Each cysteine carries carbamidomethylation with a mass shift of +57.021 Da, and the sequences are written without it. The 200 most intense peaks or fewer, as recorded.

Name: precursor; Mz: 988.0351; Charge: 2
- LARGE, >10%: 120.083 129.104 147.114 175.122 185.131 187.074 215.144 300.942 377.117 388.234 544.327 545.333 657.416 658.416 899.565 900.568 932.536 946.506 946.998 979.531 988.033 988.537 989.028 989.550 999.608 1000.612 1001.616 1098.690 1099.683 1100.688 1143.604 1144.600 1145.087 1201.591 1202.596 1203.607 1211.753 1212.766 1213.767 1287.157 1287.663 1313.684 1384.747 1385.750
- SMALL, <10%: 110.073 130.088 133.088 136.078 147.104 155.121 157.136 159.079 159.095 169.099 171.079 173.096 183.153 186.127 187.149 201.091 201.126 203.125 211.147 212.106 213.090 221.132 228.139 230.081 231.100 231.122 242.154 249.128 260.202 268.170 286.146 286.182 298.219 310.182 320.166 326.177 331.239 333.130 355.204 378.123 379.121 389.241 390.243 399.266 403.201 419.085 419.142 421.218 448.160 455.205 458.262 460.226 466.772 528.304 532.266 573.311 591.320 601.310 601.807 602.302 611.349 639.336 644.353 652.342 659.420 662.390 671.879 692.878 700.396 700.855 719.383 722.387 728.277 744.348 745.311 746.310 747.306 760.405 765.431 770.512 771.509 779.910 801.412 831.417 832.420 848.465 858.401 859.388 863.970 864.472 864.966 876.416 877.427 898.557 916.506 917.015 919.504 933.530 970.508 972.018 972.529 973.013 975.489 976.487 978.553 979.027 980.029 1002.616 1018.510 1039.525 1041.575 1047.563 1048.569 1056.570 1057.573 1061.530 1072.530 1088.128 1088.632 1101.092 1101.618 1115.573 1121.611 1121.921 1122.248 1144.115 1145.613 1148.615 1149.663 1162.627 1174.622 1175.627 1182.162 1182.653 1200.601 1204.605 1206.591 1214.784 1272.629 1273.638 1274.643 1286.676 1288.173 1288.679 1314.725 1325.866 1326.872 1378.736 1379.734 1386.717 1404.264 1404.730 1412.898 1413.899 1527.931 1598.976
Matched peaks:
147.114 y1
260.202 y2
331.239 y3
848.465 y8
1056.570 y10
1143.604 y11
1384.747 y14
692.878 y14++
863.970 y18++
249.128 b2
320.166 b3
421.218 b4
591.320 b6
719.383 b8
919.504 b10
1313.684 b14
700.855 b15++
129.104 y1-H2O
130.088 y1-NH3
760.405 y7-NH3
403.201 b4-H2O
460.226 b5-H2O
573.311 b6-H2O
644.353 b7-H2O
221.132 a2
979.027 precursor-H2O++
979.531 precursor-NH3++
988.033 precursor++
110.073 immonium H
120.083 immonium F
864.472 y18++ isotope
864.966 y18++ 2nd isotope
980.029 precursor-NH3++ isotope
1057.573 y10 isotope
1385.750 y14 isotope
Peptide: TFATGIAGISHAADSLMAIK (prob. 0.90)
Formula: C87H143N23O27S
Monoisotopic mass: 1974.0244 Da
Error: +15.8 ppm
Intensity explained: 16%
Measured neutral mass: 1974.056 Da
Residues the ladder does not order: T1-F2, G5-I6, A7-G8, H11-A12, A13-D14, L16-M17

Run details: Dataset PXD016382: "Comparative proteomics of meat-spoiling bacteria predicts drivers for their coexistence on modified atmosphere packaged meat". Sample conditions: material: bacterial cells; medium: meat simulation medium; time: exponential growth phase. The peptides come from proteins digested with trypsin. The instrument in this experiment was Q Exactive HF-X; ions were fragmented by HCD.